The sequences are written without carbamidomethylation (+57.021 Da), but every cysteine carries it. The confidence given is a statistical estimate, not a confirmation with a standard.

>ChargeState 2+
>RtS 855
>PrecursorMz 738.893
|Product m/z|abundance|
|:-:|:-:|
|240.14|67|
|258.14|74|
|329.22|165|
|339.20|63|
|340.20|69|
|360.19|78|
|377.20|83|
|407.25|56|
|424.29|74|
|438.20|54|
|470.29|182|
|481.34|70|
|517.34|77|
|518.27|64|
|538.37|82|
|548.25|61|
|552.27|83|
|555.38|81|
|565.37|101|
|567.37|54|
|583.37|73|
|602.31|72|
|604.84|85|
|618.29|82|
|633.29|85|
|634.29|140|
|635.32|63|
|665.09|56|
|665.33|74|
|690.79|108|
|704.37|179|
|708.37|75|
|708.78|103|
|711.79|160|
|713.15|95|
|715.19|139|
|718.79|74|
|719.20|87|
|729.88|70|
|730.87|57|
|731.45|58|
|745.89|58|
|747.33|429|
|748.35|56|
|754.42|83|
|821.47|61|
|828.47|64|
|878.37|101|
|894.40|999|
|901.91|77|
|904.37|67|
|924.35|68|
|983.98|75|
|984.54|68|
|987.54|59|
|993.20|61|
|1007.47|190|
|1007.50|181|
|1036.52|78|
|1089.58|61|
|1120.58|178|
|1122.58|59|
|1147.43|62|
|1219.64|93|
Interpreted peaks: 360.19 (y_3 +QGR), 518.27 (y_5 +GT), 633.29 (y_6 +D), 747.33 (y_7 +N), 894.40 (y_8 +F), 1007.50 (y_9 +L), 1120.58 (y_10 +L), 1219.64 (y_11 +V), 258.14 (b_3 +GLS), 470.29 (b_5 +VL), 583.37 (b_6 +L), 552.27 (y_10-NH3++), 240.14 (b_3-H2O), 339.20 (b_4-H2O), 565.37 (b_6-H2O), 729.88 (parent-H2O++)
ID: GLSVLLFNDGTQGR (prob. 99%)
Mods: none; Explained intensity: 41%; Protein match: Phosphoacetylglucosamine mutase (Pgm3, Q9CYR6); Protein's organism: Mus musculus; Stretches of unproven order: G1-S3, G10-T11, Q12-R14

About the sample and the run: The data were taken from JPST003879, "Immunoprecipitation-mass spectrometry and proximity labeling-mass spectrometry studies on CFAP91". The sample comes from Mus musculus. The study asks which proteins interact with or lie close to the radial spoke 3 protein CFAP91 in mouse testis and sperm. Testis lysates from wild-type mice and from Cfap91 knockout mice rescued with a CFAP91-BioID2-3xFLAG transgene were immunoprecipitated with anti-FLAG. Sperm from the same genotypes were biotin-labelled and streptavidin pull-downs were analysed by LC-MS/MS. Sample details: method: nanoLC-MS/MS, timsTOF Pro. Digestion enzyme: trypsin.